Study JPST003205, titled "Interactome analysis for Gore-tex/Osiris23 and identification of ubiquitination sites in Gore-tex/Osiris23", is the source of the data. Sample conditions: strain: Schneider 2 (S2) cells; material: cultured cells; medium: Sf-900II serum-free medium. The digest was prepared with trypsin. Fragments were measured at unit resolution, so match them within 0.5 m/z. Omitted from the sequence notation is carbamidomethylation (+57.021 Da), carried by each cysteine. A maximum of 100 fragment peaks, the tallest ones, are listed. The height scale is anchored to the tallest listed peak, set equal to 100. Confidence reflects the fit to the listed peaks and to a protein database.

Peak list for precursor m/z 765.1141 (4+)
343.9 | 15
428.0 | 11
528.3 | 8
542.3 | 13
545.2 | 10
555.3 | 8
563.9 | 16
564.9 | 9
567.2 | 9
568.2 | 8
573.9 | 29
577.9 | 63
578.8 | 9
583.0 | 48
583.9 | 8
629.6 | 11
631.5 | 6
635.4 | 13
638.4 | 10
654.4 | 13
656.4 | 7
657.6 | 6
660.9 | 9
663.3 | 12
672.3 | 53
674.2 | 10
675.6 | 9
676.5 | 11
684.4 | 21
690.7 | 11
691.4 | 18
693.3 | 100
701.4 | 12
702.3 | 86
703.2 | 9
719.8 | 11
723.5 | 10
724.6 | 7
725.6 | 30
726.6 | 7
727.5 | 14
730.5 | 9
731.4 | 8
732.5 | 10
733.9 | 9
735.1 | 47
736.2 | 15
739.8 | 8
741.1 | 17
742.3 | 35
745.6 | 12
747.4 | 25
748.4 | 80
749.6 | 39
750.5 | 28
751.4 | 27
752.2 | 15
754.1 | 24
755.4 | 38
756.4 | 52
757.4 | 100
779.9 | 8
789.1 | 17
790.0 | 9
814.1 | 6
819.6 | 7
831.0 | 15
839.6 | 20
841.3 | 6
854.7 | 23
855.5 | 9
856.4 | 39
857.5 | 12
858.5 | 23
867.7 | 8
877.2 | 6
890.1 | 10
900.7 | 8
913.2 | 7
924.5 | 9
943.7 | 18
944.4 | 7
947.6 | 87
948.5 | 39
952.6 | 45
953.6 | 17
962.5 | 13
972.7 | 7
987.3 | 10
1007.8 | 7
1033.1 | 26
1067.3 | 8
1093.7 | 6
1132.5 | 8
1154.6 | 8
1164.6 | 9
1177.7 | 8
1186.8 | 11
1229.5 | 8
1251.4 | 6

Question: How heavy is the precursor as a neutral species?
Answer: From (m/z − 1.00728) × 4 we get 3056.427 Da.

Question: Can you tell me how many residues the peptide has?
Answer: 30 residues.

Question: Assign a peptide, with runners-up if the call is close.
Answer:
* RRDEEPAATGAPETPEADGGGHTTSHAALR | confident, 99%

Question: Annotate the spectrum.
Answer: 947.6 -> b18^2, 577.9 -> b11^2, 583.0 -> y12^2, 952.6 -> y19^2, 856.4 -> y8, 755.4 -> y7, 1033.1 -> b21^2, 854.7 -> b16^2, 839.6 -> y17^2, 789.1 -> y16^2, 343.9 -> b5^2, 654.4 -> y6, 542.3 -> b10^2, 857.5 -> y8+i, 1186.8 -> y25^2, 890.1 -> b17^2, 567.2 -> y5, 1164.6 -> y12, 1154.6 -> b11, 1067.3 -> y22^2, 1177.7 -> y25-H2O^2, 779.9 -> y16-H2O^2

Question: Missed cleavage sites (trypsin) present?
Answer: The count is 2, after R1 and R2.

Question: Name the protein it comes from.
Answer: QKR58E-1 (qkr58E-1, O44435), residues 20 to 49.

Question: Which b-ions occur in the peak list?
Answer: b5, b10, b11, b16, b17, b18 and b21.